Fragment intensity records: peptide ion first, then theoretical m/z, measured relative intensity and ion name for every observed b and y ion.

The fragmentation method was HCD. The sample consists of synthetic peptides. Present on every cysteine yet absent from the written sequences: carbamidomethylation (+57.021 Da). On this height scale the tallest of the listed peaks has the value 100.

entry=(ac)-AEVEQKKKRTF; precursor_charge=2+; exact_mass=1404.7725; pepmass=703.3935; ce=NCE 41
(243.098, 100) (b2)
(267.134, 4) (y2)
(342.166, 33) (b3)
(404.264, 9) (y6²⁺)
(423.235, 28) (y3)
(551.330, 38) (y4)
(582.348, 7) (y9²⁺)
(679.425, 53) (y5)
(807.520, 41) (y6)
(935.578, 41) (y7)
(1064.621, 43) (y8)
(1163.690, 18) (y9)

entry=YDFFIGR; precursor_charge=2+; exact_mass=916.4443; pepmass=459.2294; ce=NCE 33
(175.119, 15) (y1)
(232.140, 17) (y2)
(279.098, 32) (b2)
(345.224, 37) (y3)
(426.166, 4) (b3)
(492.293, 55) (y4)
(639.361, 100) (y5)
(754.388, 62) (y6)

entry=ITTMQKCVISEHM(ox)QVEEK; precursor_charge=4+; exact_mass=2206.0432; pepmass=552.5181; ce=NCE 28
(147.113, 12) (y1)
(203.103, 3) (y3²⁺)
(215.139, 31) (b2)
(276.155, 15) (y2)
(405.198, 3) (y3)
(458.713, 7) (y7²⁺)
(504.266, 2) (y4)
(566.751, 11) (y9²⁺)
(587.615, 2) (y14³⁺)
(623.293, 21) (y10²⁺)
(631.295, 17) (y15³⁺)
(644.639, 3) (b16³⁺)
(664.978, 100) (y16³⁺)
(672.827, 3) (y11²⁺)
(698.660, 77) (y17³⁺)
(752.842, 10) (y12²⁺)
(779.360, 9) (y6)
(816.890, 10) (y13²⁺)
(863.411, 3) (b7)
(880.919, 6) (y14²⁺)
(946.439, 6) (y15²⁺)